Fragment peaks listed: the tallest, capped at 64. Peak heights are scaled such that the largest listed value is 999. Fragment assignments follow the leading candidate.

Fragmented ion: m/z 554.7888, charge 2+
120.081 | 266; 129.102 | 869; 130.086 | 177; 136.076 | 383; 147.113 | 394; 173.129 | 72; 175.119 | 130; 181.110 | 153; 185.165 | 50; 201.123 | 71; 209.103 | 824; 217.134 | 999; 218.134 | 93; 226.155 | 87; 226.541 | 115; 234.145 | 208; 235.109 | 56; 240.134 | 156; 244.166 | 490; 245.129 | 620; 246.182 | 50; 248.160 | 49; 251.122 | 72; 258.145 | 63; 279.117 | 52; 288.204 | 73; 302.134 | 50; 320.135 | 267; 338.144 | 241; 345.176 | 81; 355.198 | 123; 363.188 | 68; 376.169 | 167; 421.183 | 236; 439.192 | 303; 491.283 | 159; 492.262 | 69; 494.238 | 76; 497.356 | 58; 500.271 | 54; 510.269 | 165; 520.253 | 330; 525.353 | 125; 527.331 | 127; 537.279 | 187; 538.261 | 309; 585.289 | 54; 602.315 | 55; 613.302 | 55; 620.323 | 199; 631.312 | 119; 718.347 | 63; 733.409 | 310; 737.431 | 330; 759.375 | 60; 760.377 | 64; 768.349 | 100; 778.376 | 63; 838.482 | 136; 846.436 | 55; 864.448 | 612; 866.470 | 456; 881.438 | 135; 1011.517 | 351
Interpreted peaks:
m/z 147.11: y(1)
m/z 234.15: y(2)
m/z 363.19: y(3)
m/z 491.28: y(4)
m/z 620.32: y(5)
m/z 733.41: y(6)
m/z 864.45: y(7)
m/z 1011.52: y(8)
m/z 245.13: b(2)
m/z 376.17: b(3)
m/z 129.10: y(1)-H2O
m/z 130.09: y(1)-NH3
m/z 345.18: y(3)-H2O
m/z 602.32: y(5)-H2O
m/z 846.44: y(7)-H2O
m/z 217.13: a(2)
m/z 500.27: IEKE internal
m/z 120.08: imm F
Proposed peptides:
1. PFMIEKESK - high, 99%
Chemical formula: C50H81N11O15S
Calculated mass: 1107.5634 Da
Mass error: -0.3 ppm
Matched intensity: 43%
Backbone bonds with an ion: 8 of 8
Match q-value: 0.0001
Taxon: Fervidobacterium pennivorans
Observed mass: 1107.563 Da

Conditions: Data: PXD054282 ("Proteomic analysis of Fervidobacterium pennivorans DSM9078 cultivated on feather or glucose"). Source species: Fervidobacterium pennivorans DSM 9078. The sample: strain: DSM 9078; genome: CP003260. Cleaved with trypsin. MS instrument: Orbitrap Exploris 480.